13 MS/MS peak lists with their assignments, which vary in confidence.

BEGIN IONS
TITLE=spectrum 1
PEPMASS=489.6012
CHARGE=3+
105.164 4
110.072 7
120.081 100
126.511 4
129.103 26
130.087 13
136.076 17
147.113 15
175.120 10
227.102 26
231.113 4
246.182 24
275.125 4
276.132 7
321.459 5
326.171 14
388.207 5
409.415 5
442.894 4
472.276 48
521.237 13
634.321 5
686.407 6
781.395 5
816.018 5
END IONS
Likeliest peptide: KYNDIFTIPEVK (very strong)
Chemical formula: C69H107N15O20 | Calculated mass: 1465.7817 Da | Matched intensity: 83% | Order not fixed by the main ion series: K1-D4, T7-I8, P9-E10
Explained peaks: 120.08 imm(F) | 472.28 y4 | 129.10 y1-H2O | 227.10 internal-PE | 246.18 y2 | 136.08 imm(Y) | 147.11 y1 | 326.17 internal-PEV | 521.24 b4 | 130.09 y1-NH3 | 686.41 y6 | 781.40 b6 | 634.32 b5

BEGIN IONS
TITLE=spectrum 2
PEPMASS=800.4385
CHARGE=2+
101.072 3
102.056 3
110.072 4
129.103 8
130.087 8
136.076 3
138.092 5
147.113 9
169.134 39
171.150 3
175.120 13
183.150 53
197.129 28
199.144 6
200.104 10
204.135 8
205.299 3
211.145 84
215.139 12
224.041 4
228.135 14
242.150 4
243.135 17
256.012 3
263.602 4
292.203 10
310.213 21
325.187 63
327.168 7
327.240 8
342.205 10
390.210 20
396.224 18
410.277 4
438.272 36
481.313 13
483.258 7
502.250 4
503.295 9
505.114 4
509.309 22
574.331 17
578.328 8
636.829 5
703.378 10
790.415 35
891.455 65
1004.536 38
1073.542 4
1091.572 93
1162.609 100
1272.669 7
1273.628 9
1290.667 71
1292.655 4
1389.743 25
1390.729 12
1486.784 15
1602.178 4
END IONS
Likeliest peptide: LPVQASLTSEAISQR (very strong)
Chemical formula: C68H118N20O24 | Calculated mass: 1598.8628 Da | Matched intensity: 86% | Order not fixed by the main ion series: S13-Q14
Explained peaks: 1162.61 y11 | 1091.57 y10 | 211.15 b2 | 1290.67 y12 | 891.46 y8 | 325.19 internal-PVQ | 183.15 a2 | 169.13 internal-PV-CO | 1004.54 y9 | 438.27 b4 | 790.42 y7 | 197.13 internal-PV | 1389.74 y13 | 509.31 b5 | 310.21 b3 | 390.21 y3 | 396.22 internal-PVQA | 574.33 y5 | 1486.78 y14 | 228.14 internal-VQ | 175.12 y1 | 481.31 a5 | 215.14 internal-LT | 292.20 b3-H2O | 200.10 internal-QA | 703.38 y6 | 503.30 y4 | 578.33 b6-H2O | 483.26 internal-PVQAS | 636.83 y12-H2O 2+ | 410.28 a4 | 102.06 imm(E) | 101.07 imm(Q)

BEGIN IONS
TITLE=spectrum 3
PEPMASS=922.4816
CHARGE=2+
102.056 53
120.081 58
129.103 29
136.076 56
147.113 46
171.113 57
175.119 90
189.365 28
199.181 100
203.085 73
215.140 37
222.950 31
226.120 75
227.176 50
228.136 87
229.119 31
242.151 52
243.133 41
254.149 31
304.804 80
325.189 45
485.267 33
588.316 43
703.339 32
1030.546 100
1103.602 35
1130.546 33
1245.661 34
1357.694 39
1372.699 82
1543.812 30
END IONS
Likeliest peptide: MAVGLGADVTIIDLNADR (strong)
Chemical formula: C78H134N22O27S | Calculated mass: 1842.9509 Da | Matched intensity: 35% | Order not fixed by the main ion series: M1-A2, V3-L5, G6-V9, T10-I12, L14-D17
Explained peaks: 1030.55 y9 | 175.12 y1 | 228.14 internal-AVG | 1372.70 y13 | 203.09 b2 | 242.15 internal-LGA | 588.32 y5 | 703.34 y6

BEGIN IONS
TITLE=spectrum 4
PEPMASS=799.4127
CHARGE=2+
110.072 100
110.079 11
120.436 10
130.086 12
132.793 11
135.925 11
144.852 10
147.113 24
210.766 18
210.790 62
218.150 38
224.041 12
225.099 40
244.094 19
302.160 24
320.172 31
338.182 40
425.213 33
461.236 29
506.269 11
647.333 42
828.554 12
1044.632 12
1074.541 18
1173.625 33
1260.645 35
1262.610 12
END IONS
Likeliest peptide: LSHSVENAISVNEAK (very strong)
Chemical formula: C67H112N20O25 | Calculated mass: 1596.8107 Da | Matched intensity: 67% | Order not fixed by the main ion series: L1-H3, E6-I9, S10-V11, N12-E13
Explained peaks: 110.07 imm(H) | 647.33 y6 | 225.10 internal-SH | 338.18 b3 | 218.15 y2 | 1260.65 y12 | 425.21 b4 | 320.17 b3-H2O | 461.24 y4 | 147.11 y1 | 244.09 internal-EN | 1074.54 y10 | 130.09 y1-NH3 | 506.27 b5-H2O

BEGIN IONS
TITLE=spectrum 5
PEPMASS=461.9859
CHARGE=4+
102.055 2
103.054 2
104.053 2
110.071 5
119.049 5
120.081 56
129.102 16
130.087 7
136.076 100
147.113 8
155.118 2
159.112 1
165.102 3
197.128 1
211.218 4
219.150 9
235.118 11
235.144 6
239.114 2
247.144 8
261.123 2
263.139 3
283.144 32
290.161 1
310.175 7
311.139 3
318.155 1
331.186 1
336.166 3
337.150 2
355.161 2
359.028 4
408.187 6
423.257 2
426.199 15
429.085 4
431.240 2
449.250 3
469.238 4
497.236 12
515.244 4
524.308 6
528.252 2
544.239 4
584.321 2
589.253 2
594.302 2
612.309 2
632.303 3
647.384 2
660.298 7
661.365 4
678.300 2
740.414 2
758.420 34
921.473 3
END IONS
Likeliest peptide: EDKAAYVFYPHTIYK (very strong)
Chemical formula: C89H125N19O24 | Calculated mass: 1843.9145 Da | Matched intensity: 86% | Order not fixed by the main ion series: E1-A5, V7-F8
Explained peaks: 136.08 imm(Y) | 120.08 imm(F) | 758.42 y6 | 283.14 internal-FY-CO | 129.10 y1-H2O | 426.20 b4-H2O | 497.24 b5-H2O | 235.12 internal-PH | 219.15 internal-VF-CO | 247.14 internal-VF | 147.11 y1 | 310.18 y2 | 130.09 y1-NH3 | 660.30 b6-H2O | 524.31 y4 | 235.14 internal-YV-CO | 110.07 imm(H) | 515.24 b5 | 661.37 y5 | 921.47 y7 | 336.17 internal-PHT | 449.25 internal-PHTI | 263.14 internal-YV | 311.14 internal-FY | 740.41 y6-H2O | 102.06 a1 | 239.11 internal-HT | 612.31 internal-PHTIY | 355.16 b3-H2O | 678.30 b6 | 423.26 y3 | 261.12 internal-YP | 584.32 y9 2+ | 318.16 internal-PHT-H2O | 331.19 y5 2+

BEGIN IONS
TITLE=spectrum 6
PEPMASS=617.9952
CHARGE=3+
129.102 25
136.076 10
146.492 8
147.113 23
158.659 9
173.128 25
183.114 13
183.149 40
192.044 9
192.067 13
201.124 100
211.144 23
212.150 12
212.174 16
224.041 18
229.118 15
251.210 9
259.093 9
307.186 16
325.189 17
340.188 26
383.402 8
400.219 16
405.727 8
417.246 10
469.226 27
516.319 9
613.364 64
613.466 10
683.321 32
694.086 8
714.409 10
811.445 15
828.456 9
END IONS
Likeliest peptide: DLPLEEVDINTPVQAAK (strong)
Chemical formula: C81H134N20O29 | Calculated mass: 1850.9626 Da | Matched intensity: 75% | Order not fixed by the main ion series: D1-L2, P3-I9, Q14-A16
Explained peaks: 201.12 a2 | 613.36 y6 | 183.15 internal-LP-CO | 683.32 internal-PLEEVD | 469.23 internal-PLEE | 340.19 internal-PLE | 129.10 y1-H2O | 211.14 internal-LP | 147.11 y1 | 325.19 internal-PVQ | 307.19 y6 2+ | 400.22 y4-NH3 | 811.45 y8-NH3 | 229.12 b2 | 417.25 y4 | 714.41 y7 | 828.46 y8 | 259.09 internal-EE | 516.32 y5 | 405.73 y8-H2O 2+

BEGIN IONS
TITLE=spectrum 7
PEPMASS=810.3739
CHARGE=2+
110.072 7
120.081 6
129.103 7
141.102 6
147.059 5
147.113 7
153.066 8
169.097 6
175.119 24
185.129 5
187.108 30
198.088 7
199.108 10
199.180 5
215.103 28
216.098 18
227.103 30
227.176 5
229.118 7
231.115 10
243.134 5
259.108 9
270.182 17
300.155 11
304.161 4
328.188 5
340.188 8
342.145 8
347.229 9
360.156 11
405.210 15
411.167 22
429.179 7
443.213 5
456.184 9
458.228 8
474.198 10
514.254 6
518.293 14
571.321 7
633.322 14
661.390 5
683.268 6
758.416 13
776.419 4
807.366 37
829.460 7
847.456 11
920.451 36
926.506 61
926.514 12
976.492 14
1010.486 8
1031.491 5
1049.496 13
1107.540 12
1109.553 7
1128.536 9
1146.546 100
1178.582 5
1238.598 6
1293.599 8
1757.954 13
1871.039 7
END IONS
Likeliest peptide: [-17.0265]-QFTNPELC[+71.0371]DITER (strong)
Explained peaks: 1146.55 y9 | 807.37 y6 | 920.45 y7 | 227.10 internal-PE | 175.12 y1 | 216.10 internal-TN | 405.21 y3 | 633.32 y5 | 518.29 y4 | 1049.50 y8 | 360.16 b3 | 474.20 b4 | 199.11 internal-PE-CO | 231.12 a2 | 259.11 b2 | 1128.54 y9-H2O | 456.18 b4-H2O | 340.19 internal-PEL | 342.15 b3-H2O | 198.09 internal-TN-H2O | 229.12 internal-DI | 120.08 imm(F) | 683.27 b6-NH3 | 243.13 internal-EL | 1031.49 y8-H2O | 304.16 y2

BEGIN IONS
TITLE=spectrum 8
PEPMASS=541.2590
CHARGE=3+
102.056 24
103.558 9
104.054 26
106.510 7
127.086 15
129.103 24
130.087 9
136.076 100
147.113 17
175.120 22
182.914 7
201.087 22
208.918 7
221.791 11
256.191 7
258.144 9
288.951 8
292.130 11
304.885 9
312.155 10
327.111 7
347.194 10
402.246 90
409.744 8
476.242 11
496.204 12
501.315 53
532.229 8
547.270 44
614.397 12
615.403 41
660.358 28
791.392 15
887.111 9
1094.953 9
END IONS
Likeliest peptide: ESLSDVAEMLAEAEK (very strong)
Chemical formula: C67H112N16O28S | Calculated mass: 1620.7553 Da | Matched intensity: 33% | Order not fixed by the main ion series: E1-D5, V6-E8, A13-E14
Explained peaks: 547.27 y5 | 660.36 y6 | 104.05 imm(M) | 129.10 y1-H2O | 102.06 a1 | 147.11 y1 | 791.39 y7 | 476.24 y4 | 312.16 b3-H2O | 347.19 y3 | 258.14 y2-H2O | 130.09 y1-NH3 | 532.23 b5

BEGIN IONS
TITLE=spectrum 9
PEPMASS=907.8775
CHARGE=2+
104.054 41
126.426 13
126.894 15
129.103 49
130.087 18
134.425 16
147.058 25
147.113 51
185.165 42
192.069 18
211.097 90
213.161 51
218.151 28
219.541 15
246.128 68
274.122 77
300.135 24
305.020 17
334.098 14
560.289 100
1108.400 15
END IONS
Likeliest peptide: VC[+71.0371]MNC[+71.0371]DYHFPMNAK (strong)
Explained peaks: 560.29 y5 | 274.12 b2 | 246.13 a2 | 147.11 y1 | 129.10 y1-H2O | 104.05 imm(M) | 218.15 y2 | 130.09 y1-NH3 | 1108.40 b8

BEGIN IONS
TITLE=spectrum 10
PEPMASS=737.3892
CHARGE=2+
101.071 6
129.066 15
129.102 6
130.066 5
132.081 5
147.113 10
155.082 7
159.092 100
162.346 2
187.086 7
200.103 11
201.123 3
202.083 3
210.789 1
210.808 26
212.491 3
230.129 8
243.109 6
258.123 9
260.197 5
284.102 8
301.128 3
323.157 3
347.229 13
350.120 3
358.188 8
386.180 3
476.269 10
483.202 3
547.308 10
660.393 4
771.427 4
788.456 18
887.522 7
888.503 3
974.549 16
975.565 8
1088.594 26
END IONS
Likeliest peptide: GAAWNSVQIAESLK (very strong)
Chemical formula: C65H104N18O21 | Calculated mass: 1472.7623 Da | Matched intensity: 78% | Order not fixed by the main ion series: G1-A2
Explained peaks: 159.09 imm(W) | 1088.59 y10 | 788.46 y7 | 974.55 y9 | 129.07 b2 | 347.23 y3 | 200.10 b3 | 547.31 y5 | 147.11 y1 | 476.27 y4 | 258.12 internal-AW | 230.13 internal-AW-CO | 358.19 a4 | 887.52 y8 | 129.10 y1-H2O | 101.07 a2 | 260.20 y2 | 660.39 y6 | 771.43 y7-NH3 | 202.08 internal-NS | 386.18 b4 | 483.20 b5-NH3 | 301.13 internal-WN | 201.12 internal-SL

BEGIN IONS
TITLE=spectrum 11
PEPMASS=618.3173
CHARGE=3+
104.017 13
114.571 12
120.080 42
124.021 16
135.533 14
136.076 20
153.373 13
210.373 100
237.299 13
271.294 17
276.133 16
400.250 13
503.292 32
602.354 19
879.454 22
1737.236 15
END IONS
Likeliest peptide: FQC[+71.0371]VPSQINYVINTR (strong)
Explained peaks: 120.08 imm(F) | 503.29 y4 | 879.45 y7 | 136.08 imm(Y) | 602.35 y5 | 276.13 b2

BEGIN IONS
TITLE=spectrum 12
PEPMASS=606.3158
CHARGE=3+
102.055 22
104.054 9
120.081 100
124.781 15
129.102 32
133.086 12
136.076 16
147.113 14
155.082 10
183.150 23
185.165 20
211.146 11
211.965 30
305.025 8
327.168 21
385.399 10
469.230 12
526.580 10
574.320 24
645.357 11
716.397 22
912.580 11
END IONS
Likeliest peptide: ESGVPIEELFAAGGIAEK (weak)
Explained peaks: 120.08 imm(F) | 129.10 y1-H2O | 574.32 y6 | 183.15 internal-PI-CO | 716.40 y8 | 102.06 a1 | 147.11 y1 | 469.23 internal-PIEE | 645.36 y7 | 211.15 internal-PI

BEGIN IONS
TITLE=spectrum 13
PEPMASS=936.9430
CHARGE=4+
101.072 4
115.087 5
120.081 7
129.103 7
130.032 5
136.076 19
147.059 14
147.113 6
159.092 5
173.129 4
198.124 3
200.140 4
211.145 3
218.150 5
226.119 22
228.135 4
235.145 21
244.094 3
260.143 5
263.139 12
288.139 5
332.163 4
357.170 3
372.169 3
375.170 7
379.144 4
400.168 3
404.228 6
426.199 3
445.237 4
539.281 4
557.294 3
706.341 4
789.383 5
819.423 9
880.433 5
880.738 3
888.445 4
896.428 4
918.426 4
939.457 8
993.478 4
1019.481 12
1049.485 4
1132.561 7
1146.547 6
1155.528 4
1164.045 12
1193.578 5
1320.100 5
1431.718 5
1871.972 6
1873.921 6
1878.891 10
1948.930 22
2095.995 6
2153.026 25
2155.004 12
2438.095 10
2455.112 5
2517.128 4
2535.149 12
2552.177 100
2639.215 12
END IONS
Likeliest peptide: YVSLDQLC[+71.0371]LSPQC[+71.0371]GFASTEEGNKLTEEQQWAK (strong)
Explained peaks: 2552.18 y22 | 2153.03 y19 | 226.12 internal-PQ | 1948.93 y17 | 235.15 a2 | 136.08 imm(Y) | 2535.15 y22-NH3 | 2639.22 y23 | 1019.48 y8 | 263.14 b2 | 1164.05 y20 2+ | 2438.10 y21-NH3 | 819.42 b7 | 939.46 y16 2+ | 375.17 internal-C[+71.0371]LS | 120.08 imm(F) | 129.10 y1-H2O | 1132.56 y9 | 2096.00 y18 | 404.23 y3 | 147.11 y1 | 789.38 y6 | 1431.72 y12 | 260.14 internal-LC[+71.0371]-CO | 2455.11 y21 | 1193.58 b10 | 159.09 imm(W) | 288.14 internal-LC[+71.0371] | 218.15 y2 | 1320.10 y23 2+ | 200.14 y2-H2O | 332.16 b3-H2O | 101.07 imm(Q) | 993.48 b8 | 918.43 y7 | 379.14 internal-C[+71.0371]GF | 1155.53 y20-NH3 2+ | 706.34 b6 | 445.24 b4-H2O | 244.09 internal-DQ | 400.17 internal-PQC[+71.0371] | 198.12 internal-PQ-CO

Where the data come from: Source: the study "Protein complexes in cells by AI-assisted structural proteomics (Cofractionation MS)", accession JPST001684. The sample analysed here came from Bacillus subtilis subsp. subtilis str. 168. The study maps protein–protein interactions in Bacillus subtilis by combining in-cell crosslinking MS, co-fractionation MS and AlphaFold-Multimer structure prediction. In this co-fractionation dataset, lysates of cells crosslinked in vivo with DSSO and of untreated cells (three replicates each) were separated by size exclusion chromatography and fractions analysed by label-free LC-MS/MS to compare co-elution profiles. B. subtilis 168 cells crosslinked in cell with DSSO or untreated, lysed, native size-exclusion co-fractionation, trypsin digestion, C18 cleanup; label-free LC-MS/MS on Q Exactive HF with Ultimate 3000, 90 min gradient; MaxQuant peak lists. Protein digestion was performed with trypsin.